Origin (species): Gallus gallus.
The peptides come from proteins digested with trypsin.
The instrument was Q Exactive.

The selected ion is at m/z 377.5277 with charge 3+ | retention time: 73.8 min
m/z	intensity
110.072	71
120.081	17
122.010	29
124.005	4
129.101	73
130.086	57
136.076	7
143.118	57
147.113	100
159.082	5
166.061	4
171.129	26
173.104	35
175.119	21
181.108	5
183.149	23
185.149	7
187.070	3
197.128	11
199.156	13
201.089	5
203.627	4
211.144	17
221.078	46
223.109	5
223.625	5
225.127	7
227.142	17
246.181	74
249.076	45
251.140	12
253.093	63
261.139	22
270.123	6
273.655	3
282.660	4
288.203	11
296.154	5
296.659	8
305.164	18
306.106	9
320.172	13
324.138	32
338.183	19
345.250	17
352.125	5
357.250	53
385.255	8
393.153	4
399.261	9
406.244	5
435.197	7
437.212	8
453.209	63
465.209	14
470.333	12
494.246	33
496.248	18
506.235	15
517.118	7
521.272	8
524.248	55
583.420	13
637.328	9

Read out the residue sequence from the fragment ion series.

The uncharged mass of the precursor at m/z 377.5277 (3+) is 1129.561 Da.

Reading from the C-terminal end, the y series starts at water plus a proton (19.018):
y1 147.113: +128.095 = K
y2 246.181: +99.068 = V
y3 345.250: +99.069 = V
y4 494.246: +148.996 = C(+45.99)
Whole peptide (MH+) minus the last y ion: 636.32 = an unread stretch

b-ion ladder, read starting at the N-terminus, from a single proton (1.007):
b 338.183: +337.176 = an unread stretch
b 453.209: +115.026 = D
b 524.248: +71.039 = A
b 637.328: +113.080 = L/I

Putting the steps together: [337.176]DALC(+45.99)VVK. This is not a full sequence. I and L are not distinguished.

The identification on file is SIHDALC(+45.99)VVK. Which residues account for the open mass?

337.176 = SIH (calculated 337.175)
Peptide mass: 1129.562 Da (calculated).

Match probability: 99%
Fragment annotation:
imm H	110.07
y1-H2O	129.10
y1-NH3	130.09
y1	147.11
y2	246.18
b3-H2O	320.17
b3	338.18
y3	345.25
b4-H2O	435.20
internal-IHDA	437.21
b4	453.21
y4	494.25
a5	496.25
b5-H2O	506.24
b5	524.25
b6	637.33